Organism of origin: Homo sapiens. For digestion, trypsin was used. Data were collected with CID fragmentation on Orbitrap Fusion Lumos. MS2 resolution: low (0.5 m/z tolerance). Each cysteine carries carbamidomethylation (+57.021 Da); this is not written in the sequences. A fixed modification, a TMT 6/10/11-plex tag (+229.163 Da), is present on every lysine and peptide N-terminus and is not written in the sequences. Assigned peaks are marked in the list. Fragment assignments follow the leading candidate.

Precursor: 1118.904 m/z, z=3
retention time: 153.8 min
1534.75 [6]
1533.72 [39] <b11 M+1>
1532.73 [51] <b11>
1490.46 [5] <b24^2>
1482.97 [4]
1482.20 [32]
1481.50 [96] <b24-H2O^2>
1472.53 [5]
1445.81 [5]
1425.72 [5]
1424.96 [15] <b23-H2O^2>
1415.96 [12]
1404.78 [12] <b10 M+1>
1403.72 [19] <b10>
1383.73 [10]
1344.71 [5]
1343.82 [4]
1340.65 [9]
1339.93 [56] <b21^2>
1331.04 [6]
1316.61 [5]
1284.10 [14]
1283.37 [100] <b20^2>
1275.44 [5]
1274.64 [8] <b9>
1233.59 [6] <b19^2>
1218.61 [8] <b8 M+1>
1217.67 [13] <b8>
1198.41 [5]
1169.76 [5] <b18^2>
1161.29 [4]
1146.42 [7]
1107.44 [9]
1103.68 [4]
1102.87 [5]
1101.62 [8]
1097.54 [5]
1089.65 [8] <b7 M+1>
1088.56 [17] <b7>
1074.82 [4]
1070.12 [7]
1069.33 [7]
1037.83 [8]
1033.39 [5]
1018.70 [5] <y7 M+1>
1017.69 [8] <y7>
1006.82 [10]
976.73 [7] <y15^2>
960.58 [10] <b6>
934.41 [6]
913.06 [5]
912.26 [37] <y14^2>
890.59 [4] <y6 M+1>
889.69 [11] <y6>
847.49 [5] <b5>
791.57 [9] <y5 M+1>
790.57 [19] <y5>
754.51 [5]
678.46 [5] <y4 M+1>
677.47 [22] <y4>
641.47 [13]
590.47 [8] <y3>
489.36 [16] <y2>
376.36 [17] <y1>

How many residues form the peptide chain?
It has 25 residues.

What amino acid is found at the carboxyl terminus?
Lysine, K.

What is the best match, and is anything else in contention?
LLEDFLQEGEEPDEDDAYQVLSTLK
Est. probability: 0.99

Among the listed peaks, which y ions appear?
y1, y2, y3, y4, y5, y6, y7, y14 and y15.